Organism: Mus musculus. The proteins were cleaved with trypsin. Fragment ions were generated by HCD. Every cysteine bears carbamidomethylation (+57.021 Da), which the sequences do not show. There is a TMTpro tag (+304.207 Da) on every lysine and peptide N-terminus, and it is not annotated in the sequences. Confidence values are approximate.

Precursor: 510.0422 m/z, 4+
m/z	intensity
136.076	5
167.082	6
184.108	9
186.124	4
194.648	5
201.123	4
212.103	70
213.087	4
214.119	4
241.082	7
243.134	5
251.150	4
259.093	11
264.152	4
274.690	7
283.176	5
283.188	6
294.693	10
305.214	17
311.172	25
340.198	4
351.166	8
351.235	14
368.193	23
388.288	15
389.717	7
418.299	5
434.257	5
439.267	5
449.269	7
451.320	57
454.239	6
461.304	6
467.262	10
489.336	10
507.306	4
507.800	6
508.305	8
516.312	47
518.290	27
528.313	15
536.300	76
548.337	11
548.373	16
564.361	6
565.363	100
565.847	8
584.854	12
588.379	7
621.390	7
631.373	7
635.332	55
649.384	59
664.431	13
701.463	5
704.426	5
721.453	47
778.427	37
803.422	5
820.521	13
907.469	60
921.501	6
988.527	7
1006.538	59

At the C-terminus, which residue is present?
K, that is, lysine.

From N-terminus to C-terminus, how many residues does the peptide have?
14 residues long.

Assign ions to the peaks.
184.11 (internal-PN-CO); 186.12 (internal-NV-CO); 201.12 (internal-SL); 212.10 (internal-PN); 214.12 (internal-NV); 241.08 (internal-EE-H2O); 243.13 (internal-LE); 259.09 (internal-EE); 283.19 (y2(2+)); 305.21 (intact tag); 311.17 (internal-VPN); 368.19 (internal-PNVG); 449.27 (b2); 451.32 (y1); 467.26 (internal-PNVGV); 507.80 (y7-NH3(2+)); 508.31 (a3); 516.31 (y7(2+)); 518.29 (b3-H2O); 536.30 (b3); 548.34 (y2-NH3); 565.36 (y2); 565.85 (y8(2+)); 621.39 (a4); 631.37 (b4-H2O); 649.38 (b4); 664.43 (y3); 704.43 (y4-NH3); 721.45 (y4); 778.43 (b5); 820.52 (y5); 907.47 (b6); 988.53 (b7-H2O); 1006.54 (b7)

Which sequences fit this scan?
SGSLEEVPNVGVNK
How sure: almost certain

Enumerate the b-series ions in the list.
b2, b3, b4, b5, b6 and b7.

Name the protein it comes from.
Biliverdin reductase A (Blvra, Q9CY64), residues 234 to 247.

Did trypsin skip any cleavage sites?
The peptide contains none.